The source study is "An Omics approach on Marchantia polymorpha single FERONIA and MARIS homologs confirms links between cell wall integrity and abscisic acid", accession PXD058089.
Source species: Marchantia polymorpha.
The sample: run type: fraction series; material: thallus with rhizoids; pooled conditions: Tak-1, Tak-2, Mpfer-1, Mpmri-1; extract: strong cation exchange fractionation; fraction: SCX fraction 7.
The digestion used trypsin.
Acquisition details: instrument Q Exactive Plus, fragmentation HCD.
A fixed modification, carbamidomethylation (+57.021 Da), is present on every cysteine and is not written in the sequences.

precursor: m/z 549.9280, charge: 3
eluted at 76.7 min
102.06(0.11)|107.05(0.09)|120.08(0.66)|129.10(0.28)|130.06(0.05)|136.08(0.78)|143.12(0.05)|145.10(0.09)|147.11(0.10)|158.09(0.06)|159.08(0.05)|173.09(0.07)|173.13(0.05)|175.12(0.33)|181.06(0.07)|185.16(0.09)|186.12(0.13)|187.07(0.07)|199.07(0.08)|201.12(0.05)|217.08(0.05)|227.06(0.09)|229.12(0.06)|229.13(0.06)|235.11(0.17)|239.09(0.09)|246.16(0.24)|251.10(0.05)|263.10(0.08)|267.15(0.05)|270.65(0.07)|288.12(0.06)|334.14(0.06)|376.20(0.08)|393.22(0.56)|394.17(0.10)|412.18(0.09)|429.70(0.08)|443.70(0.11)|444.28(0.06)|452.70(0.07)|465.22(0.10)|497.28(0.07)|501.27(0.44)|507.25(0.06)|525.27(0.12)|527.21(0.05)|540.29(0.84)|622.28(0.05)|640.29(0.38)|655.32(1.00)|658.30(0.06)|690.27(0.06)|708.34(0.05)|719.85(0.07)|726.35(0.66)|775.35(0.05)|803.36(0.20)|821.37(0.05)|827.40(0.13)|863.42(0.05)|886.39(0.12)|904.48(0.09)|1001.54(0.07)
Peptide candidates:
* EDGKIDYTADFFAR	99%
Elemental formula: C74H106N18O25
Calculated monoisotopic mass: 1646.7577 Da
Error: +2.7 ppm
Backbone bonds with an ion: 8 of 13
Residues whose order the peaks leave open: E1-D6
Peak assignments: y5 = 655.32 | y4 = 540.29 | imm Y = 136.08 | imm F = 120.08 | y6 = 726.35 | y3 = 393.22 | b6-H2O = 640.29 | y1 = 175.12 | y2 = 246.16 | b7-H2O = 803.36 | internal-DF-CO = 235.11 | y7 = 827.40 | internal-GK = 186.12 | b5-H2O = 525.27 | a1 = 102.06 | internal-TA-CO = 145.10 | b2-H2O = 227.06 | b4-H2O = 412.18 | y3-NH3 = 376.20 | internal-DF = 263.10 | internal-TA = 173.09 | internal-AD = 187.07 | y4^2+ = 270.65 | b8-H2O^2+ = 452.70 | y2-NH3 = 229.13 | internal-ADF = 334.14 | internal-TAD = 288.12 | b6 = 658.30 | internal-ID = 229.12 | y1-NH3 = 158.09 | a2 = 217.08 | b7 = 821.37 | internal-AD-CO = 159.08 | internal-ID-CO = 201.12 | y6-H2O = 708.34